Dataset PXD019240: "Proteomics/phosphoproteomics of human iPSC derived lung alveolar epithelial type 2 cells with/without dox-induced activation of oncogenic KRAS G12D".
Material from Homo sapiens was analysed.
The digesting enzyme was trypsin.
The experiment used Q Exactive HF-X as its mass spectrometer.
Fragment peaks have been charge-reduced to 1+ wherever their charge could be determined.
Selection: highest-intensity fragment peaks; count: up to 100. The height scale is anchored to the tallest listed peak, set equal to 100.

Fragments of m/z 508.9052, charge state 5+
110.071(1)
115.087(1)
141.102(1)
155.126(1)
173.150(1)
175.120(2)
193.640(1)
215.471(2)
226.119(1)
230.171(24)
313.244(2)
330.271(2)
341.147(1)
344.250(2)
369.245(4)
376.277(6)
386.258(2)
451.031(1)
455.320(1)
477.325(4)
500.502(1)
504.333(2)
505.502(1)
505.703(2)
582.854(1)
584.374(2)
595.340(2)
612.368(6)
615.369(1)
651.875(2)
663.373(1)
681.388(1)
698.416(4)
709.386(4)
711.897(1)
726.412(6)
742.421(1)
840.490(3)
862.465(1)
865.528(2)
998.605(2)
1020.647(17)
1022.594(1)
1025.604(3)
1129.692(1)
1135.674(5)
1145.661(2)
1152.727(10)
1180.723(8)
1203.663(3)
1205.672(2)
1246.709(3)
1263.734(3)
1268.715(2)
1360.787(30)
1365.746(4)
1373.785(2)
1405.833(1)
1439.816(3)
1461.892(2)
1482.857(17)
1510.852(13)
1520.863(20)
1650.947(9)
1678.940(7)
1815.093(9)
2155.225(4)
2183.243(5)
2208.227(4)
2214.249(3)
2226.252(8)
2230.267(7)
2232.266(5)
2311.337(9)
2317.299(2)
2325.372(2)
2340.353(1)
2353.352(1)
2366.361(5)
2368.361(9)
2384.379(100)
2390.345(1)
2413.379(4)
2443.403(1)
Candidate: [TMT6plex]-RPENPK[TMT6plex]PQDGK[TMT6plex]ETK[TMT6plex] [99%]
Chemical formula: C100[13C]16H194N26[15N]4O32 | Theoretical neutral mass: 2539.4894 Da | Mass error: +0.1 ppm | Intensity explained: 38% | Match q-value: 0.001 | Organism: Homo sapiens | Neutral mass: 2539.490 Da | Order not shown by the fragments: P2-E3, P5-K6, G10-E12
Peak labels: 193.64: b1 2+, 230.17: cleaved tag, 341.15: PEN internal, 376.28: y1, 477.33: y2, 505.50: parent-NH3 5+, 505.70: parent-NH3 5+ isotope, 584.37: a3, 595.34: b3-NH3, 612.37: b3, 698.42: a4, 709.39: b4-NH3, 726.41: b4, 1020.65: y5, 1135.67: y6, 1152.73: a6, 1180.72: b6, 1246.71: y7-NH3, 1263.73: y7, 1360.79: y8, 1405.83: b8, 1520.86: b9, 1815.09: y10, 2155.23: y13